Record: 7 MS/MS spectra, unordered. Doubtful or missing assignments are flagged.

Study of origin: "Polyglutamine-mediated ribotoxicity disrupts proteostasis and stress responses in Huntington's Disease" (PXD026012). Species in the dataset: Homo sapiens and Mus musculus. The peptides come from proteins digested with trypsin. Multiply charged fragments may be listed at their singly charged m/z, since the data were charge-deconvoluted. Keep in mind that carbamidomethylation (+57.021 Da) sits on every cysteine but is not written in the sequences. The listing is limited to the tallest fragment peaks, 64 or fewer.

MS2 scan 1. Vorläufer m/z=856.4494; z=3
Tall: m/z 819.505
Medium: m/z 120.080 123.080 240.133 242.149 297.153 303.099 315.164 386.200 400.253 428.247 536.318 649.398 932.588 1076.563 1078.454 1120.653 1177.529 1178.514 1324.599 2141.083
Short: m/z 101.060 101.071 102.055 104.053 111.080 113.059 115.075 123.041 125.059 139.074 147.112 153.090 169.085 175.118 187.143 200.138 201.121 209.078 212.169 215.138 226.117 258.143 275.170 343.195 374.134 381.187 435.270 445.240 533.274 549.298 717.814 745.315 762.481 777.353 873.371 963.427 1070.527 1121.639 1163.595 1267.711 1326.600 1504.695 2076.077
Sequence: VTNIPQGM[Oxidation]VTDQFGMIGLLTFIR (99%)
Mods: oxidation on M8
Precursor error: -0.9 ppm
Fragment ions:
  101.071 imm Q
  104.053 imm M
  120.080 imm F
  175.118 y1
  187.143 int. LT-CO
  201.121 b2
  215.138 int. LT
  226.117 int. PQ
  297.153 b3-H2O
  315.164 b3
  400.253 a4
  428.247 b4
  435.270 y3
  536.318 y4
  649.398 y5
  762.481 y6
  819.505 y7
  932.588 y8
  1120.653 y10
  1267.711 y11
  1504.695 b14
  2076.077 y19-CH4SO

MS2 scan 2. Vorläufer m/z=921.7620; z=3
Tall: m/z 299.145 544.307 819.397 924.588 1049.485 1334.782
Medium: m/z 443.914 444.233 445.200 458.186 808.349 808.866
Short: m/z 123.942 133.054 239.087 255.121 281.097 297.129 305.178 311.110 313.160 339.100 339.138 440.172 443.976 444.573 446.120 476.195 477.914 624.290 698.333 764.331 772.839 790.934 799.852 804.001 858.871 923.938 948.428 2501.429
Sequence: SEGTTPEKNAASQQDAVTEGAM[Oxidation]PAATGK (90%)
Mods: oxidation on M22
Precursor error: -0.8 ppm
Taxon: Mus musculus
Fragment ions:
  305.178 y3
  458.186 b5-H2O
  476.195 b5
  544.307 y6
  764.331 b15-NH3²⁺
  772.839 b15²⁺
  799.852 b16-NH3²⁺
  808.349 b16²⁺
  819.397 y9
  948.428 y10
  1049.485 y11

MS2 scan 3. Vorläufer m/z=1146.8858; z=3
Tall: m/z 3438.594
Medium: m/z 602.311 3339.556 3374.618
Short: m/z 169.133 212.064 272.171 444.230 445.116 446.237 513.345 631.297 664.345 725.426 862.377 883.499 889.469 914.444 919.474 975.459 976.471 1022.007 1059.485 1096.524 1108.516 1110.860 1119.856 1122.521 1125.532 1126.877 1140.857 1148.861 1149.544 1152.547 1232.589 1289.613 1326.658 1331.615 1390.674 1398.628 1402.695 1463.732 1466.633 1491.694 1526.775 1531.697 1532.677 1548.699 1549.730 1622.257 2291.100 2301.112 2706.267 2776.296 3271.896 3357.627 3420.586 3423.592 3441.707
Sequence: VPM[Oxidation]NGFAELYGSNGPQSFTVEQWGTPDKLPR (90%)
Mods: oxidation on M3
Precursor error: +0.2 ppm
Taxon: Mus musculus
Fragment ions:
  169.133 a2
  272.171 y2
  513.345 y4
  725.426 y6
  862.377 b8
  883.499 y8
  975.459 b9
  1022.007 y18²⁺
  1140.857 precursor-H2O³⁺
  1232.589 y22²⁺
  1326.658 y11
  1526.775 y13
  1532.677 b15-H2O
  2301.112 y21
  2706.267 y24
  3339.556 y30

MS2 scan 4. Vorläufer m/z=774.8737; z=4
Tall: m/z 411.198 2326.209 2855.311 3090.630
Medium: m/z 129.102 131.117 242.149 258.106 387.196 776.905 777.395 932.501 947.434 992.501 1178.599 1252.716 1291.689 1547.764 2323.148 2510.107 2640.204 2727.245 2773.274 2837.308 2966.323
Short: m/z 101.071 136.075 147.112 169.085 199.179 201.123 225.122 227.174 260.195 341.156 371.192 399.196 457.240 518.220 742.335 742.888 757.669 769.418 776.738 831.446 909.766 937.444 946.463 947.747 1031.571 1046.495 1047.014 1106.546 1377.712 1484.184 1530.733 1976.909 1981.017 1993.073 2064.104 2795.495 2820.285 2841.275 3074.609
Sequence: LQQSLQQGNHSSGSNRLYDLYWQAM[Oxidation]R (60%); something else (40%)
Fragment ions:
  101.071 imm Q
  136.075 imm Y
  225.122 b2-NH3
  242.149 b2
  457.240 b4
  757.669 y19³⁺
  909.766 y23³⁺
  1530.733 y11
  2510.107 y21-NH3
  2640.204 y22
  2727.245 y23
  2837.308 y24-H2O
  2855.311 y24
  2966.323 y25-NH3

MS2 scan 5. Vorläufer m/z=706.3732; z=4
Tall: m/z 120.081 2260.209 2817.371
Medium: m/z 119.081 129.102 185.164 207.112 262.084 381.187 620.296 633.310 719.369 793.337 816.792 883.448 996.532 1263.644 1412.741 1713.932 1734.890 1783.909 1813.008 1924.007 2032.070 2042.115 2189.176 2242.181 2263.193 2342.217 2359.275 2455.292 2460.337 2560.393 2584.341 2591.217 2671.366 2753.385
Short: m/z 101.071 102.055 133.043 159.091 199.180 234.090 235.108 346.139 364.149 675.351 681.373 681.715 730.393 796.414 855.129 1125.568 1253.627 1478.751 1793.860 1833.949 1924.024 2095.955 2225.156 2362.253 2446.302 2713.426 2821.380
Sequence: TCTTVAFTQVNSEDKGALAKLVEAIR (90%)
Mods: only the fixed ones
Precursor error: -0.2 ppm
Fragment ions:
  101.071 imm Q
  102.055 imm E
  120.081 imm F
  133.043 imm C(cam)
  234.090 a2
  262.084 b2
  681.373 y19³⁺
  730.393 y20³⁺
  883.448 b25³⁺
  1713.932 y16
  1813.008 y17
  1924.024 y18-NH3
  2042.115 y19
  2189.176 y20
  2242.181 y21-H2O
  2260.209 y21
  2359.275 y22
  2460.337 y23

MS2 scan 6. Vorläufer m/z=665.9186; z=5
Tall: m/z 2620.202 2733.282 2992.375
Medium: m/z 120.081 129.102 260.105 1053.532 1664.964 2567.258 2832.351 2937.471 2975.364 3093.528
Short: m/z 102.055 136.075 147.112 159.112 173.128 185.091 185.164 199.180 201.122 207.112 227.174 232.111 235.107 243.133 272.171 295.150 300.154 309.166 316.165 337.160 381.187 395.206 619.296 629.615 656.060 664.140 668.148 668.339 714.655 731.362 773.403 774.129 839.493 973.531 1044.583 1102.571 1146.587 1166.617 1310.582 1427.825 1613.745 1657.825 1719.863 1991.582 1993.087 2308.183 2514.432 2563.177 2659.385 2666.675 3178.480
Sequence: FSVCVLGDQQHCDEAKAVDIPHMDIEALK (90%)
Mods: only the fixed ones
Precursor error: -0.3 ppm
Fragment ions:
  102.055 imm E
  120.081 imm F
  129.102 y1-H2O
  147.112 y1
  207.112 a2
  232.111 int. VC-CO
  235.107 b2
  243.133 int. IE
  260.105 int. VC
  316.165 b3-H2O
  1053.532 y9
  1166.617 y10
  1310.582 b23-H2O²⁺
  2563.177 y22
  2620.202 y23
  2733.282 y24
  2832.351 y25
  2975.364 y26-NH3
  2992.375 y26
  3178.480 y28

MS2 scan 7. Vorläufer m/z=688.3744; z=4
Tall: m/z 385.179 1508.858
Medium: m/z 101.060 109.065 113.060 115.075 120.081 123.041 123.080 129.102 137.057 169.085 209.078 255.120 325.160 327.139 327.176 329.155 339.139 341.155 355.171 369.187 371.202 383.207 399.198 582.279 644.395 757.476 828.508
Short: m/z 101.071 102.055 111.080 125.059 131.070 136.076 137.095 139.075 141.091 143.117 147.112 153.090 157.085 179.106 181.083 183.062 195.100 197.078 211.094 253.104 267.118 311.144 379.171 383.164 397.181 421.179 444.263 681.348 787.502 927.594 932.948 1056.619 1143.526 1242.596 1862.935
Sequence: AVKNAIDDGCVVPGAGAVEVALAEALIK (90%)
Mods: only the fixed ones
Precursor error: +0.0 ppm
Taxon: Mus musculus
Fragment ions:
  102.055 imm E
  129.102 y1-H2O
  143.117 a2
  147.112 y1
  644.395 y6
  757.476 y7
  828.508 y8
  927.594 y9
  1056.619 y10
  1143.526 b11
  1242.596 b12
  1508.858 y16